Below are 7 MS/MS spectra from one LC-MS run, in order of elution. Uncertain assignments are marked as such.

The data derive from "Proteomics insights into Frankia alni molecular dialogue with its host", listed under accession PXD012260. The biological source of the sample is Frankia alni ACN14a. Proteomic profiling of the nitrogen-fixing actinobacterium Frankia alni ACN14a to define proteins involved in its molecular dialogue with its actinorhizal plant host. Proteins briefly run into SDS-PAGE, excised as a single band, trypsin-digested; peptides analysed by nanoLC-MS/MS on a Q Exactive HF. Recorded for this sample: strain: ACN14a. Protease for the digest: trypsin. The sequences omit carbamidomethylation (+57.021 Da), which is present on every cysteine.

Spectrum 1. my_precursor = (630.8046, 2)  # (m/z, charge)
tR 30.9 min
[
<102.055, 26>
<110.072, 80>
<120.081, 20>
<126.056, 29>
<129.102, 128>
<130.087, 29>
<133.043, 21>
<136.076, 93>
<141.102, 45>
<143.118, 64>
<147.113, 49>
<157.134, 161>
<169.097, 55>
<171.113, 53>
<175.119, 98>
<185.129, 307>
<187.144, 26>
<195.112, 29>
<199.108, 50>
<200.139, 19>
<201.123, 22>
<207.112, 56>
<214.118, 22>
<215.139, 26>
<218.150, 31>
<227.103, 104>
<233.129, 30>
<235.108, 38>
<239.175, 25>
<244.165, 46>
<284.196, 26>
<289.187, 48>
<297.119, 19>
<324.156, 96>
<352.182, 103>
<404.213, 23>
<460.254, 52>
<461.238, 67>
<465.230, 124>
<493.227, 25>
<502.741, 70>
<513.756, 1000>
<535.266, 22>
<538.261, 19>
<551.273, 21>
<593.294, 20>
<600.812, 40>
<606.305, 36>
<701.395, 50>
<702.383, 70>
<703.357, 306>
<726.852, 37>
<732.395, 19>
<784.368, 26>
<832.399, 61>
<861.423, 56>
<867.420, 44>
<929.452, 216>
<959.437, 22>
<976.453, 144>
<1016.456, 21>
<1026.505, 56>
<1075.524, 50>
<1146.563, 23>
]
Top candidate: YAPPEPAAMSAR, probability 99%
Modified residues: none
Chemical formula: C55H85N15O17S
Share of listed intensity explained: 55%
Order taken from the database: Y1-A2, A8-A11
Identified fragments:
102.055,imm(E)
136.076,imm(Y)
141.102,internal AP-28
169.097,internal AP
175.119,y1
195.112,internal PP
199.108,internal PE-28
207.112,a2
227.103,internal PE
235.108,b2
324.156,internal PPE
352.182,y7^2
465.230,y9^2
513.756,y10^2
535.266,y5
606.305,y6
703.357,y7
832.399,y8
929.452,y9
1026.505,y10

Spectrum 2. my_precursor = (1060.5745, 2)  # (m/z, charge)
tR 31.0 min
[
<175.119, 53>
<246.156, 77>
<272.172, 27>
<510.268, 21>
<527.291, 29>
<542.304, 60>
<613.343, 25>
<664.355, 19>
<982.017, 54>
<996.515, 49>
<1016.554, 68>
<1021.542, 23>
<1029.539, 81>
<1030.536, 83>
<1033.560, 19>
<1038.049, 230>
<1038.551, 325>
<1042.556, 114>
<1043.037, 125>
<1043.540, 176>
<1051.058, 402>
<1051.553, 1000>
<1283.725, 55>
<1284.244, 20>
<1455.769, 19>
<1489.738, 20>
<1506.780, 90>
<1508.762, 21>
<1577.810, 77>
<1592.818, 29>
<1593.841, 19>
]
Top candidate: QGSLRAPQFTGGGVVHGPTPR as its M+1 isotope, probability 85%
Modified residues: none
Chemical formula: C92H147N31O27
Share of listed intensity explained: 55%
Order taken from the database: Q1-R5, P7-T10, G11-V15, G17-T19
Identified fragments:
175.119,y1
272.172,y2
510.268,y5-17
527.291,y5
542.304,b5
613.343,b6
664.355,y6
1033.560,y11
1051.058,parent-18^2
1051.553,parent-17^2
1455.769,b15
1489.738,y15-17
1506.780,y15
1577.810,y16
1592.818,b16

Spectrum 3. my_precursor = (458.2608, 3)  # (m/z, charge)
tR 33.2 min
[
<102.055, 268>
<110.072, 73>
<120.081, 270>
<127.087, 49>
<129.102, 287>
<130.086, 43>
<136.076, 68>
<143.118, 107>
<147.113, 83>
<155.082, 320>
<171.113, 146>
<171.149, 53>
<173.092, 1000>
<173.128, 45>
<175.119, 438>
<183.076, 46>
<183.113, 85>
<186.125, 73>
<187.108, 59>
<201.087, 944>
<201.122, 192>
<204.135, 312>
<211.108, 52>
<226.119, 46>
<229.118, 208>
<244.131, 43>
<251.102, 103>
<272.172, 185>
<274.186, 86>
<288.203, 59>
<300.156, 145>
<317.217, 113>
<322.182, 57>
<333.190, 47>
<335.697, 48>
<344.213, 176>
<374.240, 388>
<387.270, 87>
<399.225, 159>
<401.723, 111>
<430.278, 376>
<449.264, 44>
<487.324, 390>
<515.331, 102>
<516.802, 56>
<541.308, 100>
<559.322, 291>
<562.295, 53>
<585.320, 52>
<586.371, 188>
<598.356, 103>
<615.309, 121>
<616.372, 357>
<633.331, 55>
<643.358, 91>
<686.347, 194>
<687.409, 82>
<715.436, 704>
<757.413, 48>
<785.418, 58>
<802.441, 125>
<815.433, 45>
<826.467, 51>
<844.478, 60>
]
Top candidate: LTRDEAVAQVLR as its M+2 isotope, probability 90%
Modified residues: none
Chemical formula: C58H103N19O19
Share of listed intensity explained: 15%
Order taken from the database: L1-R3, D4-E5
Identified fragments:
102.055,imm(E)
175.119,y1
186.125,b3^2
288.203,y2
387.270,y3
515.331,y4
586.371,y5
615.309,b5
686.347,b6
785.418,b7

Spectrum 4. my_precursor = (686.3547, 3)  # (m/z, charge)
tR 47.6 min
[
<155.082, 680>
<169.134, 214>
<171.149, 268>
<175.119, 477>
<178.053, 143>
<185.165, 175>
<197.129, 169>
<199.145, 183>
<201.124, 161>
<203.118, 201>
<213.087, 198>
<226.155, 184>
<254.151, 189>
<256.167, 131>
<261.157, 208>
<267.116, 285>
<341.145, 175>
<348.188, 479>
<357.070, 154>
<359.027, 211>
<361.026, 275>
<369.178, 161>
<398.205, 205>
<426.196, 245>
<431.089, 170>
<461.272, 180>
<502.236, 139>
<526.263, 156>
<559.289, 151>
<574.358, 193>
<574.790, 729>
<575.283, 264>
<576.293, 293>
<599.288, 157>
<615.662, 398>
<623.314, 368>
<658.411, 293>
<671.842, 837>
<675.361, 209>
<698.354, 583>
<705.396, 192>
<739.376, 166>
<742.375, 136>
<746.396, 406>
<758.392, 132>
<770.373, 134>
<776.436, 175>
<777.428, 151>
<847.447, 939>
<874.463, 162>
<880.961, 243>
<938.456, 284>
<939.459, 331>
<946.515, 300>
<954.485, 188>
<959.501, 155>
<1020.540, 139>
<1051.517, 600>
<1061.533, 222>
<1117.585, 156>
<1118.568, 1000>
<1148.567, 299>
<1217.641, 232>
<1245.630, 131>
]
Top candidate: M(+15.99)FGYRVPAPDQAMLISGGK as its M+3 isotope, probability 45%; alternatively M(+15.99)FGYRVPAPDQ(+0.98)AMLISGGK as its M+2 isotope, probability 40%
Identified fragments, assuming the first:
261.157,y3
267.116,a2
348.188,y4
461.272,y5
574.358,y6
705.396,y7
742.375,a6
770.373,b6
776.436,y8
874.463,b8-64
938.456,b8
939.459,b8 isotope

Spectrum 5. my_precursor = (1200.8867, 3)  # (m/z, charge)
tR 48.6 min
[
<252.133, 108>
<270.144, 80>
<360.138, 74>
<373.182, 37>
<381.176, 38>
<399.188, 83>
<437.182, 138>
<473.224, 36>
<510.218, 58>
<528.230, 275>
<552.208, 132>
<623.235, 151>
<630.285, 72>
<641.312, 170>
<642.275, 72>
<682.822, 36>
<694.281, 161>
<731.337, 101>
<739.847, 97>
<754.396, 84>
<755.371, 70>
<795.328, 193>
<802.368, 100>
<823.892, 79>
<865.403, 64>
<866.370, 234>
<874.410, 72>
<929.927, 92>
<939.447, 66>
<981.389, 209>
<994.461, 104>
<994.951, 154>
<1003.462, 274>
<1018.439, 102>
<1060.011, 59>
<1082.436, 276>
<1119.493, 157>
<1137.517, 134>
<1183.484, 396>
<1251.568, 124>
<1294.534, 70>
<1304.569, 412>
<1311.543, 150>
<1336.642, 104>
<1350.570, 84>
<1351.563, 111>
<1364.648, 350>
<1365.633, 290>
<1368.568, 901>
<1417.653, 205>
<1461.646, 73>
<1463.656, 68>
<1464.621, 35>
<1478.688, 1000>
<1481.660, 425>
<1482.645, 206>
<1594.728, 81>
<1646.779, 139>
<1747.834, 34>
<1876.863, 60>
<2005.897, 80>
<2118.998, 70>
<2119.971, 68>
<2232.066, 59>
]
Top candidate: LGESATGSRYDNINPATEEILGQTTDATAADM(+15.99)DR as its M+1 isotope, probability 99%
Modified residues: oxidation on M32
Chemical formula: C146H235N43O61S
Share of listed intensity explained: 91%
Order taken from the database: L1-D11, P15-A16, M32-R34
Identified fragments:
252.133,internal PAT-18
270.144,internal PAT
360.138,internal TEE
373.182,y3-64
399.188,internal PATE
437.182,y3
473.224,internal TEEI
528.230,internal PATEE
552.208,y4
623.235,y5
630.285,y6-64
641.312,internal PATEEI
682.822,b13^2
694.281,y6
731.337,b14-17^2
739.847,b14^2
795.328,y7
802.368,y8-64
823.892,b16^2
865.403,b17-18^2
866.370,y8
874.410,b17^2
929.927,b18-18^2
981.389,y9
994.461,b19-18^2
994.951,b19-17^2
1003.462,b19^2
1018.439,y10-64
1060.011,b20^2
1082.436,y10
1119.493,b11-18
1137.517,b11
1183.484,y11
1251.568,b12
1294.534,y12-17
1304.569,y13-64
1311.543,y12
1336.642,a13
1350.570,y13-18
1351.563,y13-17
1364.648,b13
1368.568,y13
1417.653,y14-64
1461.646,b14-17
1463.656,y14-18
1464.621,y14-17
1478.688,b14
1481.660,y14
1594.728,y15
1646.779,b16
1747.834,b17
1876.863,b18
2005.897,b19
2118.998,b20
2232.066,b21

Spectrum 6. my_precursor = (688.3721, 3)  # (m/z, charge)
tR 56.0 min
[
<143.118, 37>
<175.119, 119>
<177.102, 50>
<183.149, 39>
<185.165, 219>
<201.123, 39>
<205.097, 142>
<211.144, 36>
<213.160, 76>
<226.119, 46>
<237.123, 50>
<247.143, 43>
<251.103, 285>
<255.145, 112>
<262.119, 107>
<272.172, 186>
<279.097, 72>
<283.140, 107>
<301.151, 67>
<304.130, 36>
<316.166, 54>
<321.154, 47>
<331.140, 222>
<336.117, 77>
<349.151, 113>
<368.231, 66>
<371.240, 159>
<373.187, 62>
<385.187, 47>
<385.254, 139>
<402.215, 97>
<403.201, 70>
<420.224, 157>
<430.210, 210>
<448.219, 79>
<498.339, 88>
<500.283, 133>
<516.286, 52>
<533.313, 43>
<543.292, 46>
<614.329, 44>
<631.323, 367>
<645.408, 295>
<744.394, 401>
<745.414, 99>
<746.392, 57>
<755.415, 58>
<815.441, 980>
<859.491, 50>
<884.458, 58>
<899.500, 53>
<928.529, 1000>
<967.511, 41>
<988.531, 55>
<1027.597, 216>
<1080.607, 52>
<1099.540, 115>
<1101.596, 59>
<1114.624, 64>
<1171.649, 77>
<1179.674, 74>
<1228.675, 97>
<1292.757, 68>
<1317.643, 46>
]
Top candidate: LRELQDETGGFAVFIPLR as its M+2 isotope, probability 85%
Modified residues: none
Chemical formula: C94H149N25O27
Share of listed intensity explained: 13%
Order taken from the database: L1-E7, T8-G10, F11-A12, P16-L17
Identified fragments:
175.119,y1
368.231,y3-17
371.240,a3
385.254,y3
498.339,y4
645.408,y5
884.458,b7
1099.540,b10
1317.643,b12

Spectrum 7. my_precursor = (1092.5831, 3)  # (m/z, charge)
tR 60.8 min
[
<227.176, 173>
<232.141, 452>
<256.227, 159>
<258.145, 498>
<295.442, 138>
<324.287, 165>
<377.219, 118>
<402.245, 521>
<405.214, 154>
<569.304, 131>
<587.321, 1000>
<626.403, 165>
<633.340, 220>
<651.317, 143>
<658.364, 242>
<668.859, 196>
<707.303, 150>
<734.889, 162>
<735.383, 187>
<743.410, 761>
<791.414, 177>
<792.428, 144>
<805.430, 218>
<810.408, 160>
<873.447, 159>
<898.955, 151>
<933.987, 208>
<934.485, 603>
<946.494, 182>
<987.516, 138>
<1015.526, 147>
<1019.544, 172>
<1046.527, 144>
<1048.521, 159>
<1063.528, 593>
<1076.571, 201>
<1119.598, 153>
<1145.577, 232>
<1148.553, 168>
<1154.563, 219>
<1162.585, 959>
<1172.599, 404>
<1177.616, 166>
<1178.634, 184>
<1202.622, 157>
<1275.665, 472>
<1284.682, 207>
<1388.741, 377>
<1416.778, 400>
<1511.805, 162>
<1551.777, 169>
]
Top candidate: SVAFPTSPVSPDAVLLMTALIVEEFAGQGLGR as its M+3 isotope, probability 90%
Modified residues: none
Chemical formula: C148H238N36O45S
Share of listed intensity explained: 48%
Order taken from the database: S1-A3, P5-A19, G27-Q28, G29-L30, G31-R32
Identified fragments:
227.176,internal LL
232.141,y2
258.145,b3
377.219,a4
402.245,y4
405.214,b4
587.321,y6
658.364,y7
805.430,y8
934.485,y9
1063.528,y10
1145.577,y11-17
1162.585,y11
1275.665,y12
1388.741,y13